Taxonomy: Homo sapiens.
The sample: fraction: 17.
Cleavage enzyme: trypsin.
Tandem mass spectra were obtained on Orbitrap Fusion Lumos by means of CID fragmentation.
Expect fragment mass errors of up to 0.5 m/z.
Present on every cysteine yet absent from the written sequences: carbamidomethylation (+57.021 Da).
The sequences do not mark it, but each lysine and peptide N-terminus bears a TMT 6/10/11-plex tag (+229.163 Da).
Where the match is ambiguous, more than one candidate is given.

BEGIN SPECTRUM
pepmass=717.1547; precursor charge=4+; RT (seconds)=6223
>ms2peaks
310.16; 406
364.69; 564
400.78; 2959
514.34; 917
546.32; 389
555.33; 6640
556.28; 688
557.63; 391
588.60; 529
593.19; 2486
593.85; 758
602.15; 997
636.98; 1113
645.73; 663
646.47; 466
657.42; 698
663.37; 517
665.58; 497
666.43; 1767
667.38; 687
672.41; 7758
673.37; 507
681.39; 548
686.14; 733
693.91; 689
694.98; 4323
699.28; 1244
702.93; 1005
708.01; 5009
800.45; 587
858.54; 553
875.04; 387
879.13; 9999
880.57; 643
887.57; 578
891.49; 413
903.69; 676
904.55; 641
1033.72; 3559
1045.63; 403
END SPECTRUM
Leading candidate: QNGRDPPDPYVSLLLLPDKNR - probable
Modifications: only the fixed ones
Chemical formula: C122[13C]8H211N33[15N]2O37
Explained intensity: 41%
Bonds covered: 6 of 20
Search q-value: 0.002
Source protein: Extended synaptotagmin-1 (ESYT1, Q9BSJ8)
Position in protein: 1000-1020
Taxon: Homo sapiens
Neutral mass: 2864.590 Da
Ions assigned: 400.78 b5++ | 555.33 b8++ | 646.47 y3+ | 699.28 y10++ | 800.45 b5+ | 858.54 y5+ | 879.13 y13++ | 891.49 b14++ | 1033.72 y16++